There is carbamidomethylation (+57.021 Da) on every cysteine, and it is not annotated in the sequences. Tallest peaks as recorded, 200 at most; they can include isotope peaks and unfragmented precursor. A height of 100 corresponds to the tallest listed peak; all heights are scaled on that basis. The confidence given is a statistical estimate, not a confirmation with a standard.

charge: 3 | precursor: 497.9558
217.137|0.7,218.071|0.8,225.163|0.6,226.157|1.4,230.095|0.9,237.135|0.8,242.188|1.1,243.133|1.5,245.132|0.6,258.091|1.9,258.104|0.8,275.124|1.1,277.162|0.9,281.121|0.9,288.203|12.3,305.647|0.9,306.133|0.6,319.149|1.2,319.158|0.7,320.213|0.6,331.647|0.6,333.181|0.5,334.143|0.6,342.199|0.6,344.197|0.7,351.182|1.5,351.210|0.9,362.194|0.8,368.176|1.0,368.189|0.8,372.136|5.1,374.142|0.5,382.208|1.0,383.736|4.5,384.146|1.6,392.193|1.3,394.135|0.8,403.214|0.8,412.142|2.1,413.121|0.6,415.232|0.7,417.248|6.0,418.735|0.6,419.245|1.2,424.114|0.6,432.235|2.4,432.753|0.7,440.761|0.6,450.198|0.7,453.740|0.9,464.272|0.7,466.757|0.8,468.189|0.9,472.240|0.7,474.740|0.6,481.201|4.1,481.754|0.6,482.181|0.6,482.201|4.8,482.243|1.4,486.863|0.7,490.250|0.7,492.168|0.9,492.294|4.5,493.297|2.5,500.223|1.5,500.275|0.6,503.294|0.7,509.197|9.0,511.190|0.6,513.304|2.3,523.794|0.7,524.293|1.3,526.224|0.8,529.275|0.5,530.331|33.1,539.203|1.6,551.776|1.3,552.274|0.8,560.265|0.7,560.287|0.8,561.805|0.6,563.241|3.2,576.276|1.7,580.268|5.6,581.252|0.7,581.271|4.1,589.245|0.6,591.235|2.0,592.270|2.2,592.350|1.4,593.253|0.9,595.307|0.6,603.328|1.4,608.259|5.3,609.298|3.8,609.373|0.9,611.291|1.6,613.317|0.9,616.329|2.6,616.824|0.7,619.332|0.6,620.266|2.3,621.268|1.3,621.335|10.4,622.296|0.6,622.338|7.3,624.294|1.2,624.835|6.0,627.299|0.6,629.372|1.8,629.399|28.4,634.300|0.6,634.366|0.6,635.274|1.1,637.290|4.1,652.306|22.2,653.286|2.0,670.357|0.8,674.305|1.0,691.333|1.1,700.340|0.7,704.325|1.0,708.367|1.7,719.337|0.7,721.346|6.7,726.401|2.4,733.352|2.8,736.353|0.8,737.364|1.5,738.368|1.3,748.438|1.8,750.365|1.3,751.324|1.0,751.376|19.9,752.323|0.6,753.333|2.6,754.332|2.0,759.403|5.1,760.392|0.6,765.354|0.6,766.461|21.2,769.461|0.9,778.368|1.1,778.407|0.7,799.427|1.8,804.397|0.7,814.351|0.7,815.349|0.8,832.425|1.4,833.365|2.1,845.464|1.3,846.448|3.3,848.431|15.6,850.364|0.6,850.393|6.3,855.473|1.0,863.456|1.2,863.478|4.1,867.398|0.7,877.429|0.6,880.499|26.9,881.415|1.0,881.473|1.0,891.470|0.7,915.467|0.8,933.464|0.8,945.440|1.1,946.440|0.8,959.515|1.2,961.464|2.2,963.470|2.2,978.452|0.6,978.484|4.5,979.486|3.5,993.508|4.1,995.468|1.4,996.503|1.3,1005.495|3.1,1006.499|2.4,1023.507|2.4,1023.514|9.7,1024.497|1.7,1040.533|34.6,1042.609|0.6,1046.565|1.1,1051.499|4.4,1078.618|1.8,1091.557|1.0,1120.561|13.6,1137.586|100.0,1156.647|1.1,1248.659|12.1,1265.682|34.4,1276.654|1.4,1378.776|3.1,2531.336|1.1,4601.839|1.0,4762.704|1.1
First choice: IIKPCNHVLEIR
Posterior probability: 99%
Other candidates: none in contention
Explained intensity: 56% | Precursor neutral mass: 1490.846 Da | Stretches of unproven order: I11-R12
Identified fragments: 226.157 [internal-KP]; 230.095 [internal-PC-CO]; 237.135 [internal-HV]; 242.188 [internal-IK]; 243.133 [internal-LE]; 258.091 [internal-PC]; 288.203 [y2]; 372.136 [internal-PCN]; 383.736 [y6++]; 412.142 [internal-CNH]; 417.248 [y3]; 432.235 [b7++]; 440.761 [y7++]; 509.197 [internal-PCNH]; 513.304 [y4-NH3]; 530.331 [y4]; 560.287 [y9-H2O++]; 608.259 [internal-PCNHV]; 624.835 [y10-NH3++]; 629.399 [y5]; 721.346 [internal-PCNHVL]; 726.401 [b6]; 748.438 [y6-H2O]; 766.461 [y6]; 863.456 [b7]; 863.478 [y7-NH3]; 880.499 [y7]; 1023.507 [y8-NH3]; 1040.533 [y8]; 1120.561 [y9-NH3]; 1137.586 [y9]; 1248.659 [y10-NH3]; 1265.682 [y10]; 1378.776 [y11]

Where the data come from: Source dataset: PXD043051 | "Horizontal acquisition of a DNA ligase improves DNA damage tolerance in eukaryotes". The sample was prepared from Adineta vaga. The sample: material: whole animal soluble protein extract. Cleaved with trypsin. Data were collected on timsTOF Pro.